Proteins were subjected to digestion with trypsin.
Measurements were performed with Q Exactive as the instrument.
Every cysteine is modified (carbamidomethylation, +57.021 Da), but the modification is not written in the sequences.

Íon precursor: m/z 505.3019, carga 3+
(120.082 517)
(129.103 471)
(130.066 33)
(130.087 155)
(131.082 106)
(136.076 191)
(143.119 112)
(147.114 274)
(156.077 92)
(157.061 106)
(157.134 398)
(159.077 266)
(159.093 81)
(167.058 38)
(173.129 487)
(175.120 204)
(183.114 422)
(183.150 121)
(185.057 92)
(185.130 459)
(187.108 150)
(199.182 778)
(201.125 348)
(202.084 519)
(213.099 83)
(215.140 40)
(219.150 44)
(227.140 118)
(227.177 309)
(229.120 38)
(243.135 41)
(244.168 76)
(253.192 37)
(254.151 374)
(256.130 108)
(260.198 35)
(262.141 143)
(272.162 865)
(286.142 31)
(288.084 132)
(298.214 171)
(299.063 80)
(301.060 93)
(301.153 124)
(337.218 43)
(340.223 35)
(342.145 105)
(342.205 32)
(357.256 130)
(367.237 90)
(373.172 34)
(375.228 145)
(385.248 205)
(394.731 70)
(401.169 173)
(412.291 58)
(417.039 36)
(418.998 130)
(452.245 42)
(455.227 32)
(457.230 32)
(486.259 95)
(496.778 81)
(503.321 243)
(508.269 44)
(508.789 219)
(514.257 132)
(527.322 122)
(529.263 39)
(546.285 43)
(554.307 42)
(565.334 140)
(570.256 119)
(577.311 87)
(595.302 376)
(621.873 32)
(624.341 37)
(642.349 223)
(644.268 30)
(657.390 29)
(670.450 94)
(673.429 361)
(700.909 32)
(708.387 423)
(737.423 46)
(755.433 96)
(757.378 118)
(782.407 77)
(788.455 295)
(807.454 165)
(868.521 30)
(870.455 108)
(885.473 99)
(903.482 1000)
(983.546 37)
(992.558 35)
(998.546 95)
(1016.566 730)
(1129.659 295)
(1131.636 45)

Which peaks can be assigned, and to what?
y1 +K at 147.114; y2 +D at 262.141; y3 +L at 375.228; y4 +K at 503.321; y6 +GL at 673.429; y6++ at 337.218; y7 +D at 788.455; y7++ at 394.731; y8 +D at 903.482; y8++ at 452.245; y9 +I at 1016.566; y9++ at 508.789; y10 +L at 1129.659; y10++ at 565.334; y11++ +L at 621.873; y12++ +A at 657.390; y13++ +S at 700.909; b2 +IS at 201.125; b3 +A at 272.162; b4 +L at 385.248; y1-H2O at 129.103; y1-NH3 at 130.087; y8-H2O at 885.473; y9-H2O at 998.546; b2-H2O at 183.114; b3-H2O at 254.151; b4-H2O at 367.237; a2 at 173.129; a3 at 244.168; int(SA-CO) at 131.082; int(AL-CO) at 157.134; int(SA) at 159.077; int(AL) at 185.130; int(LL-CO) at 199.182; int(LL) at 227.177; int(ID) at 229.120; int(DGL) at 286.142; int(DDG) at 288.084; int(ALL) at 298.214; int(LID) at 342.205; int(IDDG) at 401.169; int(LIDD) at 457.230

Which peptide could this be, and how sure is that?
ISALLIDDGLKLDK (99%)

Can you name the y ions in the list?
y1, y2, y3, y4, y6, y7, y8, y9, y10, y11, y12 and y13.

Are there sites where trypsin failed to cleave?
Yes, 1: after K11.

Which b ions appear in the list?
b2, b3 and b4.